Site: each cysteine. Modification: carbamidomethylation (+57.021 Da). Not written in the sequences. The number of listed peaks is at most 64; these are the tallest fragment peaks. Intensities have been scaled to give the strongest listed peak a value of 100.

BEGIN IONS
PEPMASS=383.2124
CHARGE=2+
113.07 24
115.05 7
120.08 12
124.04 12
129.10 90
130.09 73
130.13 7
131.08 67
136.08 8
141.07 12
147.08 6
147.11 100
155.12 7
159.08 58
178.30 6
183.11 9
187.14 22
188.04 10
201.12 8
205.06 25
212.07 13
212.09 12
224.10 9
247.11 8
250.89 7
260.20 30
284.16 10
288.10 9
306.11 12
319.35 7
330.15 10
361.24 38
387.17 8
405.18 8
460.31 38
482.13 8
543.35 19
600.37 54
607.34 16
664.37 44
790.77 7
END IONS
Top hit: TGM[Oxidation]VTLK - 0.99
PTMs: oxidation on M3; Formula: C32H60N8O11S; Monoisotopic mass: 764.4102 Da; Error: +0.0 ppm; Intensity explained: 76%; Bond coverage: 6 of 6; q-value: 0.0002; Source protein: DUF5666 domain-containing protein (H16_A2157, Q0K9R7); Protein positions: 145-151; Residues the ladder does not order: none
Assigned peaks: 147.11 (y1+) | 129.10 (y1-H2O+) | 130.09 (y1-NH3+) | 131.08 (a2+) | 159.08 (b2+) | 600.37 (y6-CH4SO+) | 664.37 (y6+) | 460.31 (y4+) | 361.24 (y3+) | 260.20 (y2+) | 205.06 (internal GM[Oxidation]) | 543.35 (y5-CH4SO+) | 306.11 (b3+) | 141.07 (b2-H2O+) | 183.11 (internal VT-H2O) | 288.10 (b3-H2O+) | 387.17 (b4-H2O+) | 201.12 (internal VT) | 405.18 (b4+) | 247.11 (internal M[Oxidation]V)

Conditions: The biological material was derived from Cupriavidus necator H16. Recorded for this sample: strain: Re2058/pCB113 (derived from H16); material: promoter pull-down eluate from crude protein extract; medium: mineral salts medium with canola oil and urea; treatment: promoter DNA pull-down. Proteolytic enzyme: trypsin. Instrument of acquisition: Q Exactive HF. Fragment m/z values are singly charged equivalents where a charge could be assigned, and as recorded otherwise.